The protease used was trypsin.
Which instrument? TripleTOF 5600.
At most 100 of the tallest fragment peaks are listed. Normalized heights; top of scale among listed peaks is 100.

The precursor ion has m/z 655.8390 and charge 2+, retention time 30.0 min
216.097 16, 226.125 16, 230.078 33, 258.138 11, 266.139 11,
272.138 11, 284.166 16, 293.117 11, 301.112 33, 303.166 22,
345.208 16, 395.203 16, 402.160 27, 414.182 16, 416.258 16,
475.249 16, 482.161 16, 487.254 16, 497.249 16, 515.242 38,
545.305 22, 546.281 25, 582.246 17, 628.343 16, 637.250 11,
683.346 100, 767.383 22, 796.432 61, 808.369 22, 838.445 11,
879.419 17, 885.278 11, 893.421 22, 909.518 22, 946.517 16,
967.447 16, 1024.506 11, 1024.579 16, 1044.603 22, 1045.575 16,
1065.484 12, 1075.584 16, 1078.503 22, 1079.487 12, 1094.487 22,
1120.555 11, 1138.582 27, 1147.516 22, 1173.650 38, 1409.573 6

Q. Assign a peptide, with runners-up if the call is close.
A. TANDIIHADNVK (confident, 99%)

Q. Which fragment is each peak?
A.
301.112,internal AND
402.160,b4
475.249,y4
515.242,b5
546.281,y5
683.346,y6
796.432,y7
909.518,y8
1065.484,b10
1120.555,y10-H2O
1138.582,y10
1147.516,b11-NH3

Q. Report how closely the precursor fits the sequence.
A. From the calculated m/z, 655.8386, an error of +0.6 ppm follows.

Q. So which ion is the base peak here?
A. At m/z 683.346 the ion is y6, which denotes the last 6 residues (HADNVK), charge 1+.

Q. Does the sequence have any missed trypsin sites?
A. No missed sites.